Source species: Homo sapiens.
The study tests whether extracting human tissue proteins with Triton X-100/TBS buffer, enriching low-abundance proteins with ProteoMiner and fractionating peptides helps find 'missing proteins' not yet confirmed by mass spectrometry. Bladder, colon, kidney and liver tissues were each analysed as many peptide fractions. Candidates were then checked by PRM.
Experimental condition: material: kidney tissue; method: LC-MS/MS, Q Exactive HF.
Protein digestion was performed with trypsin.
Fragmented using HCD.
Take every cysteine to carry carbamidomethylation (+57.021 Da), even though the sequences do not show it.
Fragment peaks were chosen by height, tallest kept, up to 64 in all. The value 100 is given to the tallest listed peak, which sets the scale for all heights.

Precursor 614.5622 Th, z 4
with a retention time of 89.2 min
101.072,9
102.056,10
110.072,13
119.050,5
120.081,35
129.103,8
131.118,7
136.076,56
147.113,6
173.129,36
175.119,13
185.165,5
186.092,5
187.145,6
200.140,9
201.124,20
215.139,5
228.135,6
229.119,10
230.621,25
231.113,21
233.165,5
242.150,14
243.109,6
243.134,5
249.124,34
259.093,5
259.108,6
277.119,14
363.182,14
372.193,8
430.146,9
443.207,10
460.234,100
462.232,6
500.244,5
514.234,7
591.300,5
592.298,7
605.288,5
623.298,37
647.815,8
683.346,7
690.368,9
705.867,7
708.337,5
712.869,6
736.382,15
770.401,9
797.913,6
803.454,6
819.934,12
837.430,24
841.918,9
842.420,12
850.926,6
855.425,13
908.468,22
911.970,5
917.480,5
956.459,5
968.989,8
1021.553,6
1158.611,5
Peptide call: EFLQNLDALHDHLATIYPGMR via the M+1 peak
How sure: 0.90
Alternative assignments: none
Modified residues: none
Formula: C110H168N30O32S
Monoisotopic mass: 2453.2162 Da
Backbone bonds with an ion: 15 of 20
Protein match: Guanylate cyclase soluble subunit beta-1 (GUCY1B1, Q02153)
Protein positions: 96-116
Organism: Homo sapiens
Marked peaks: 101.072: immonium Q, 102.056: a1, 110.072: immonium H, 120.081: immonium F, 136.076: immonium Y, 175.119: y1, 187.145: internal TI-28, 200.140: internal NL-28, 201.124: internal LD-28, 215.139: internal TI, 228.135: internal NL, 229.119: internal LD, 230.621: y4^2, 242.150: internal LQ, 243.109: internal QN, 249.124: a2, 259.108: b2-18, 277.119: b2, 363.182: y3, 372.193: b3-18, 443.207: y4-17, 460.234: y4, 591.300: b10^2, 623.298: y5, 708.337: b12-18^2, 736.382: y6, 797.913: y14^2, 837.430: y7, 850.926: b15-18^2, 855.425: y15^2, 908.468: y8, 911.970: y16^2, 968.989: y17^2, 1021.553: y9, 1158.611: y10